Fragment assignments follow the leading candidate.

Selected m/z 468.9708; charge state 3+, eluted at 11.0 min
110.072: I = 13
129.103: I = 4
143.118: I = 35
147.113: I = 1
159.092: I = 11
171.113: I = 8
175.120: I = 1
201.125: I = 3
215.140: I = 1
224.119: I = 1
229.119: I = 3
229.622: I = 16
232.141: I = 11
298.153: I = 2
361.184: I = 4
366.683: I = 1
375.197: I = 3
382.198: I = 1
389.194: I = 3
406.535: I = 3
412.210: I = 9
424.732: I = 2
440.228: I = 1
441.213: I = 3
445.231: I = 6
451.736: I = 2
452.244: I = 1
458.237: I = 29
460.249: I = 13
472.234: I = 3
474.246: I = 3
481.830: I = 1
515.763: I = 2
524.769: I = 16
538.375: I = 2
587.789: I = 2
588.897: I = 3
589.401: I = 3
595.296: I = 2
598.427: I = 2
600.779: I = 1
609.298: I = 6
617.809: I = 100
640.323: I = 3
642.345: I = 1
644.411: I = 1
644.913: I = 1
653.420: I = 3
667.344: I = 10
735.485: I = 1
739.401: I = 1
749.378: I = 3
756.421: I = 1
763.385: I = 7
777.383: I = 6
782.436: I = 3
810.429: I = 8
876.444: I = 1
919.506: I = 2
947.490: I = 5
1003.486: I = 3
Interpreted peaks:
110.072 H immonium
129.103 y1-H2O
147.113 y1
201.125 a2
229.119 b2
481.830 y8^2+
538.375 y9^2+
588.897 y10^2+
589.401 y10^2+ 13C
598.427 y5
644.411 y11-H2O^2+
644.913 y11-NH3^2+
653.420 y11^2+
735.485 y6
Proposed peptide: VETLVKHPLLKK 90%
Molecular formula: C66H117N17O16
Intensity explained: 11%
Cleavages seen: 7 of 11
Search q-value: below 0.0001
Taxon: Nitratidesulfovibrio vulgaris
Measured neutral mass: 1403.891 Da
Residues whose order the peaks leave open: V5-K6, P8-K11
Another precursor seems to contribute: AVWERPAHPEGR, charge 3, m/z 468.91; its peaks: b2 171.113, y1 175.120, y2 232.141, y3 361.184, y4 458.237, y5 595.296, y7 763.385, b7 810.429, b8 947.490

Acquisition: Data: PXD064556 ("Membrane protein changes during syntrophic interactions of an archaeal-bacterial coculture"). Species listed for the study: Nitratidesulfovibrio vulgaris str. Hildenborough and Methanococcus maripaludis S2. The sample: material: whole cells; medium: CCMA medium, anaerobic, 37 °C; time: stationary phase. Cleaved with trypsin. Note that the data were acquired on Orbitrap Exploris 480 with HCD fragmentation.